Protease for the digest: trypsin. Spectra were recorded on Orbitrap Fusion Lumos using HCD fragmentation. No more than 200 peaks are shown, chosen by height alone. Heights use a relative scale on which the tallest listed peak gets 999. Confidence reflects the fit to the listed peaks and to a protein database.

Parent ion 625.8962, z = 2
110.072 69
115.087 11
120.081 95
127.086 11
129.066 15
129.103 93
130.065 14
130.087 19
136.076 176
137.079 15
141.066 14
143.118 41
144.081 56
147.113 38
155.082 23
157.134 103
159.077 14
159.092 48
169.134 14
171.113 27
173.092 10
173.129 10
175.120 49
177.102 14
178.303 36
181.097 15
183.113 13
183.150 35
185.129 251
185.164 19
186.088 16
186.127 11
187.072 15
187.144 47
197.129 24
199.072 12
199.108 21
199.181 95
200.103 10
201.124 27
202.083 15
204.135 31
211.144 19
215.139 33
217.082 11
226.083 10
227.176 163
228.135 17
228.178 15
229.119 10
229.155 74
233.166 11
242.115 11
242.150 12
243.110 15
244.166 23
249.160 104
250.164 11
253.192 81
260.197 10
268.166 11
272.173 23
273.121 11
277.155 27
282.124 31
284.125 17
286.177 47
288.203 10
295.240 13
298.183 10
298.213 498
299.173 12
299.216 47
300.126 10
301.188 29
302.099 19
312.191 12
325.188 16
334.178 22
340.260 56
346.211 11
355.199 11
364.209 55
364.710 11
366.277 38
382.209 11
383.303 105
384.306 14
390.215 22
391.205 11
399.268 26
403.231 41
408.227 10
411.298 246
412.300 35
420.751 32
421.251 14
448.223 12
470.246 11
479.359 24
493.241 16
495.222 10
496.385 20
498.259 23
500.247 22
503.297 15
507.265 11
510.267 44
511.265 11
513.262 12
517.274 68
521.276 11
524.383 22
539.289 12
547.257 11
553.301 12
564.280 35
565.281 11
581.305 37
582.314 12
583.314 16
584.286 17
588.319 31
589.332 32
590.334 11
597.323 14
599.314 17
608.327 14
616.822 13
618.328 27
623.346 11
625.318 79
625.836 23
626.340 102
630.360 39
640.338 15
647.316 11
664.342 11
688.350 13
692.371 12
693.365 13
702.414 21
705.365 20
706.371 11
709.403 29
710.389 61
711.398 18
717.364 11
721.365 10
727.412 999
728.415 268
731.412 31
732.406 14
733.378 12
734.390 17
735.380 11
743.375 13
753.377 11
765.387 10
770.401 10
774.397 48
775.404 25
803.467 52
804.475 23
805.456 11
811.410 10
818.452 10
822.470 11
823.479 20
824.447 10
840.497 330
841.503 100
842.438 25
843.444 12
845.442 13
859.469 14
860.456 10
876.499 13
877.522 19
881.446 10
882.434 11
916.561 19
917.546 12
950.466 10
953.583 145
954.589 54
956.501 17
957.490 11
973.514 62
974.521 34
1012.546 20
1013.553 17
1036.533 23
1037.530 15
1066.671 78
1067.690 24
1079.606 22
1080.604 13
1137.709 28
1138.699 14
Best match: IALLLPLNGQAK [99%]
Theoretical neutral mass: 1249.7758 Da
Backbone bonds with an ion: 10 of 11
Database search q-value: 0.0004
Precursor neutral mass: 1249.778 Da
Order not fixed by the main ion series: Q10-A11
Marked peaks:
m/z 147.113: y_1
m/z 346.211: y_3
m/z 403.231: y_4
m/z 517.274: y_5
m/z 630.360: y_6
m/z 727.412: y_7
m/z 364.209: y_7^2+
m/z 840.497: y_8
m/z 420.751: y_8^2+
m/z 953.583: y_9
m/z 1066.671: y_10
m/z 1137.709: y_11
m/z 185.129: b_2
m/z 298.213: b_3
m/z 411.298: b_4
m/z 524.383: b_5
m/z 129.103: y_1-18
m/z 130.087: y_1-17
m/z 201.124: y_2-17
m/z 500.247: y_5-17
m/z 710.389: y_7-17
m/z 157.134: a_2
m/z 383.303: a_4
m/z 496.385: a_5
m/z 183.150: internal LP-28
m/z 186.088: internal GQ
m/z 199.181: internal LL-28
m/z 200.103: internal QA
m/z 211.144: internal LP
m/z 227.176: internal LL
m/z 228.135: internal LN
m/z 325.188: internal PLN
m/z 340.260: internal LLL
m/z 382.209: internal PLNG
m/z 510.267: internal PLNGQ
m/z 581.305: internal PLNGQA
m/z 228.178: internal LL isotope
m/z 299.216: b_3 isotope
m/z 364.710: y_7^2+ isotope
m/z 384.306: a_4 isotope
m/z 412.300: b_4 isotope
m/z 421.251: y_8^2+ isotope
m/z 711.398: y_7-17 isotope
m/z 728.415: y_7 isotope
m/z 841.503: y_8 isotope
m/z 954.589: y_9 isotope